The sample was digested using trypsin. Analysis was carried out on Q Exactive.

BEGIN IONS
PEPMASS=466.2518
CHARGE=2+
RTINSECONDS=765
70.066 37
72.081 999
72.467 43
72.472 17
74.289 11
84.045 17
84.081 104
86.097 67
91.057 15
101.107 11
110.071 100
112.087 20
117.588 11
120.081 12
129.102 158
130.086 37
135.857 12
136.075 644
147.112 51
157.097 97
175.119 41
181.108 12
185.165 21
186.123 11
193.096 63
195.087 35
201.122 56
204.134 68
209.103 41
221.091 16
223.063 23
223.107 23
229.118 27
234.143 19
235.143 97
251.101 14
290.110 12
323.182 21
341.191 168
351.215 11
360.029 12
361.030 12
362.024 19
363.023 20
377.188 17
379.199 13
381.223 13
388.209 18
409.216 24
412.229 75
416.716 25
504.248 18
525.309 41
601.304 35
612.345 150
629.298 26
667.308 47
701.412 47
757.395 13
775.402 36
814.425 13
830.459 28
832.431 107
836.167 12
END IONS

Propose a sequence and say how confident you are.
VGYSLAHGK
Reliability: 0.99
Other possibilities: none close

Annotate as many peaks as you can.
72.08 is V immonium, 84.08 is K-17 immonium, 86.10 is L/I immonium, 101.11 is K immonium, 110.07 is H immonium, 129.10 is a2, 130.09 is y1-17, 136.08 is Y immonium, 147.11 is y1, 157.10 is b2, 181.11 is int. AH-28, 186.12 is y2-18, 193.10 is int. GY-28, 195.09 is int. HG, 201.12 is int. SL, 204.13 is y2, 209.10 is int. AH, 221.09 is int. GY, 223.11 is int. YS-28, 251.10 is int. YS, 323.18 is y3-18, 341.19 is y3, 379.20 is y7-18^2, 388.21 is y7^2, 409.22 is int. SLAH, 412.23 is y4, 416.72 is y8^2, 525.31 is y5, 612.35 is y6, 757.40 is y7-18, 775.40 is y7, 814.43 is y8-18, 832.43 is y8

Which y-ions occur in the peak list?
y1, y2, y3, y4, y5, y6, y7 and y8.

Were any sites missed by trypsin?
No, none.

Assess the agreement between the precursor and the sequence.
The theoretical m/z is 466.2534, which gives an error of -3.5 ppm.

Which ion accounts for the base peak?
You are looking at V immonium at m/z 72.081, which corresponds to the immonium ion of valine.